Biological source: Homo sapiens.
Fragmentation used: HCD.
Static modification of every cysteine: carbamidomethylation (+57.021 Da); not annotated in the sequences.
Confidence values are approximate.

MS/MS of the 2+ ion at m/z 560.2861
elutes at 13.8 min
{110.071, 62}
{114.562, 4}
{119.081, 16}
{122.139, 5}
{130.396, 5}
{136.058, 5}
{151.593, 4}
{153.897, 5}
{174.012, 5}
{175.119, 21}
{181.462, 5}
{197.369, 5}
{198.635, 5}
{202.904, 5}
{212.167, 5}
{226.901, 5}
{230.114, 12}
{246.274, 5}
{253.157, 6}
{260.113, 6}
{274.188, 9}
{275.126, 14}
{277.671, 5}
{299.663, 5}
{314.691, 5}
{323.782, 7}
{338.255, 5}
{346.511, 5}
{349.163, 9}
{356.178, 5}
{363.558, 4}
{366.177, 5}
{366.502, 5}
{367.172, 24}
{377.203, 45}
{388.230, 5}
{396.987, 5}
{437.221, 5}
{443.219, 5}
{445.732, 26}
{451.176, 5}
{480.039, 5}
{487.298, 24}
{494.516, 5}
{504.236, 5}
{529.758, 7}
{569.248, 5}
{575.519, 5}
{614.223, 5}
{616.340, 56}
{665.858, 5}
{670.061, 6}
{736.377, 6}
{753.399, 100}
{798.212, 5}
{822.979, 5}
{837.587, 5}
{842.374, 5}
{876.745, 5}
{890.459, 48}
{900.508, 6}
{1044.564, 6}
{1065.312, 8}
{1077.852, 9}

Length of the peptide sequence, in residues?
9 residues.

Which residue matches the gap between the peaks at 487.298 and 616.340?
The spacing comes out at 129.042. That corresponds to glutamate (E), residue mass 129.043.

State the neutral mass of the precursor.
M = (m/z − 1.00728) × 2 = 1118.558 Da.

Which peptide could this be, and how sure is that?
  TQHHEVNVR: 99%

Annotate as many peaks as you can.
immonium H (110.071), y1 (175.119), b2 (230.114), y2 (274.188), internal-HH (275.126), b3-H2O (349.163), internal-HEV (366.177), b3 (367.172), y6(2+) (377.203), y3 (388.230), y7-NH3(2+) (437.221), y7(2+) (445.732), y4 (487.298), b4 (504.236), y5 (616.340), y6-NH3 (736.377), y6 (753.399), y7 (890.459)

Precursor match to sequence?
With a calculated m/z of 560.2863, the error comes to -0.4 ppm.

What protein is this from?
Histone H1t (H1-6, P22492), residues 193 to 201.

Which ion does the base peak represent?
The peak at m/z 753.399 belongs to y6, i.e. the last 6 residues (HEVNVR), charge 1+.